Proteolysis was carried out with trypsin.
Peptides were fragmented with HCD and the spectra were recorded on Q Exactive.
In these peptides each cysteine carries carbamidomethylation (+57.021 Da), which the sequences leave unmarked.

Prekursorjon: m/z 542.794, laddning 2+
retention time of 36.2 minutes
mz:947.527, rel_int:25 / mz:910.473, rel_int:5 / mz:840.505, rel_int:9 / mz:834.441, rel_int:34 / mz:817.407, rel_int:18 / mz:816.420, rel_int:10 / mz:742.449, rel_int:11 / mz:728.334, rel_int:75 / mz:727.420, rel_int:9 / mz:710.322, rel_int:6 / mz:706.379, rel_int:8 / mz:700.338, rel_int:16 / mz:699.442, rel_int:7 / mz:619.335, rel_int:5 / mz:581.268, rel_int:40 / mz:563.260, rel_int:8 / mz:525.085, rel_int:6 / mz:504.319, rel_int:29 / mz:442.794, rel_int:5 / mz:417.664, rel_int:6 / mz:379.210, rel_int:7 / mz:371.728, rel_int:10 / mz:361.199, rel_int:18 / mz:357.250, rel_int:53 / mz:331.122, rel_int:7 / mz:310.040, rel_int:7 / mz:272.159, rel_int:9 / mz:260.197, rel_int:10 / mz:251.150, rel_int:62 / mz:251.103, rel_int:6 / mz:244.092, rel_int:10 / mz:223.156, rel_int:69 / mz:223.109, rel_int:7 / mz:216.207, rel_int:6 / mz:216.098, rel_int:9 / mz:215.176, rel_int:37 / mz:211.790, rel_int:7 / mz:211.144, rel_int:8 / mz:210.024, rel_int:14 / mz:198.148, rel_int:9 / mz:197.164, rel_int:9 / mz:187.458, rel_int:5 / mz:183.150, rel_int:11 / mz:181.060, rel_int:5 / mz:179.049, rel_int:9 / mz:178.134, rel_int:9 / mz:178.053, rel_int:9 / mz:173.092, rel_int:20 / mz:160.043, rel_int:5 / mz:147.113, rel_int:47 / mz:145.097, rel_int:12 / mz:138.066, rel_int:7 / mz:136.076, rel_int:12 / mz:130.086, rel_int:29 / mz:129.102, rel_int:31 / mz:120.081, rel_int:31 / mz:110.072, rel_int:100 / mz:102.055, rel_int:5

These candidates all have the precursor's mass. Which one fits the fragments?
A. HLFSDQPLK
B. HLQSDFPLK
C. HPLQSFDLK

The answer is B. For the b and y ions, the match counts are 7 for A, 11 for B and 3 for C.

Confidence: 0.99
Assignments: y1 = 147.113; y2 = 260.197; y3 = 357.250; y4 = 504.319; y6 = 706.379; y7 = 834.441; y8 = 947.527; b2 = 251.150; b3 = 379.210; b5 = 581.268; b6 = 728.334; y1-H2O = 129.102; y1-NH3 = 130.086; y7-H2O = 816.420; y7-NH3 = 817.407; b3-H2O = 361.199; b5-H2O = 563.260; b6-H2O = 710.322; a2 = 223.156; a6 = 700.338; internal PL-CO = 183.150; internal PL = 211.144; internal QS = 216.098; immonium H = 110.072; immonium F = 120.081